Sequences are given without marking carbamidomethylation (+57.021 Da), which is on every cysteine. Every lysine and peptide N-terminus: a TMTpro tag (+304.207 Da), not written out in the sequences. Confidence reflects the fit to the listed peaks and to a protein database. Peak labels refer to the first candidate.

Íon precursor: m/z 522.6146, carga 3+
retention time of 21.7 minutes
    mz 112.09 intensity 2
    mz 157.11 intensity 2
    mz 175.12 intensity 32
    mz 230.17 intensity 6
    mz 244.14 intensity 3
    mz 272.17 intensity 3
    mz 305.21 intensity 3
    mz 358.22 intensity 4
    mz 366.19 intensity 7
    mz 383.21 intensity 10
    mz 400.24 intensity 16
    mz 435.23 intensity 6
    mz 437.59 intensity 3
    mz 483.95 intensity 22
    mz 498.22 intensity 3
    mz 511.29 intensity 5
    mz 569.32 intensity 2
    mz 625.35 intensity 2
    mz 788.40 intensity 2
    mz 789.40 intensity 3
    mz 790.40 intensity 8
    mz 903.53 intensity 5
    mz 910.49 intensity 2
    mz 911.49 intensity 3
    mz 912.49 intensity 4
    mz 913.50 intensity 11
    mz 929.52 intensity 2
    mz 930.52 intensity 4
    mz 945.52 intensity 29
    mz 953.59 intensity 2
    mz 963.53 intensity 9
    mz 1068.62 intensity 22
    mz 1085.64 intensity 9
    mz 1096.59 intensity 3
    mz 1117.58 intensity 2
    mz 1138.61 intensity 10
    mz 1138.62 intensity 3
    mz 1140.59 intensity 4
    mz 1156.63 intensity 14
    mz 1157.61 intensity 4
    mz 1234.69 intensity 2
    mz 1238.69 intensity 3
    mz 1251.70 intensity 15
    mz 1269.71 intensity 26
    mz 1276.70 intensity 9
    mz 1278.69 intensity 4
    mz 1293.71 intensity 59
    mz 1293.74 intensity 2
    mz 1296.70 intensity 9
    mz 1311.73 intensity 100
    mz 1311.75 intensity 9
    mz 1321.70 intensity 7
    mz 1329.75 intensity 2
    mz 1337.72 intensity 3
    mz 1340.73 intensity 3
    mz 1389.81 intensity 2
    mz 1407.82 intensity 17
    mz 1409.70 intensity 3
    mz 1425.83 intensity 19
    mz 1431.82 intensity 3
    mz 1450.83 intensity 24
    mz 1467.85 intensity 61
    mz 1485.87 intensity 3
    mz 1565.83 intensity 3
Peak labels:
y1 +R 175.12
y3 +S[Phospho]R 498.22
b3 +SKE 953.59
b4 +D 1068.62
y1-H2O 157.11
y3-H3PO4 400.24
b5-H3PO4 2+ 569.32
b6-H3PO4 1293.74
parent 1565.83
immonium R-NH3 112.09
tag ion 305.21
Match: SKEDS[Phospho]RR
Confidence in the match: fairly confident
Mods: phosphorylation on S5
Molecular formula: C49[13C]14H111N16[15N]4O23P
Precursor mass error: +0.0 ppm
Explained intensity: 13%
Backbone bonds with an ion: 3 of 6
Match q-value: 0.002
Source protein: Transformer-2 protein homolog beta (Tra2b, P62996)
Protein positions: 39-45
Observed mass: 1564.822 Da
Residues the ladder does not order: S1-E3, S5-R6

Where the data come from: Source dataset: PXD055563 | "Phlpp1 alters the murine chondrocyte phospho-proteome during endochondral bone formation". This sample is of Mus musculus origin. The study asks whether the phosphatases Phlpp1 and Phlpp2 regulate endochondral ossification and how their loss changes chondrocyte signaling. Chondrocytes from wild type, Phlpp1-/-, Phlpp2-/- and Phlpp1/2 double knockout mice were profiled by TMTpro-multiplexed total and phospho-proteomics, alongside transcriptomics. The protease here was trypsin. Spectrometer: Orbitrap Fusion Lumos.